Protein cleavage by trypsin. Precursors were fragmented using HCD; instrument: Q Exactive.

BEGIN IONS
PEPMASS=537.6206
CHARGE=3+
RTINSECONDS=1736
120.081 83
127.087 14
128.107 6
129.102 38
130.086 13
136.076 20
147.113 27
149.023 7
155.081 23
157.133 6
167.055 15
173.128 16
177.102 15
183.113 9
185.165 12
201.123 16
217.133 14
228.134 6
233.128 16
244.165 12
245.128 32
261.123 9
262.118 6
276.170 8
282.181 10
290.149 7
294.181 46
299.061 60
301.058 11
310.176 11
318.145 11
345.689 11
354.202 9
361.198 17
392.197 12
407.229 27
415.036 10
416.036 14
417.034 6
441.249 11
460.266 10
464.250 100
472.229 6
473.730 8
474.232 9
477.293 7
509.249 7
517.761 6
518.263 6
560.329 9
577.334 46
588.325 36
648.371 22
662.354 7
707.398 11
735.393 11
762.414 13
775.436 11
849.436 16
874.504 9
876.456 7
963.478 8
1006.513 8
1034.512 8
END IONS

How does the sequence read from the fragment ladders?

Precursor at m/z 537.6206 and 3+, hence neutral mass 1609.840 Da.

Start at 19.018 (water plus a proton) and follow the y series from the C-terminus:
y1 147.113: +128.095 = K
y2 310.176: +163.063 = Y
y3 407.229: +97.053 = P
y4 464.250: +57.021 = G
y5 577.334: +113.084 = L/I
y6 648.371: +71.037 = A
y7 762.414: +114.043 = N
y8 876.456: +114.042 = N
Whole peptide (MH+) minus the last y ion: 734.39 = unidentified residues

The b series goes from the N-terminus, and its starting value is a proton (1.007):
b ion 361.198: +360.191 = unidentified residues
b ion 460.266: +99.068 = V
b ion 588.325: +128.059 = Q
b ion 735.393: +147.068 = F
b ion 849.436: +114.043 = N
b ion 963.478: +114.042 = N
b ion 1034.512: +71.034 = A

Partial sequence: <360.191>VQFNNALGPYK. Leu and Ile weigh the same, so both are written L.

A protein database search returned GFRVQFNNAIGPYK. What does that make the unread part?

Gap 360.191 -> GFR (360.191)
The peptide's calculated mass is 1609.837 Da.

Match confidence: very strong, 99%
Fragment ions: 120.081 -> Imm-F | 127.087 -> int. GP-CO | 129.102 -> y1-H2O | 130.086 -> y1-NH3 | 136.076 -> Imm-Y | 147.113 -> y1 | 155.081 -> int. GP | 177.102 -> a2 | 228.134 -> int. VQ | 233.128 -> int. PY-CO | 261.123 -> int. PY | 262.118 -> int. FN | 310.176 -> y2 | 318.145 -> int. GPY | 361.198 -> b3 | 407.229 -> y3 | 460.266 -> b4 | 464.250 -> y4 | 473.730 -> b8-NH3^2 | 474.232 -> b8-NH3^2 13C | 509.249 -> b9-NH3^2 | 517.761 -> b9^2 | 518.263 -> b9^2 13C | 560.329 -> a5 | 577.334 -> y5 | 588.325 -> b5 | 648.371 -> y6 | 707.398 -> a6 | 735.393 -> b6 | 762.414 -> y7 | 849.436 -> b7 | 876.456 -> y8 | 963.478 -> b8 | 1034.512 -> b9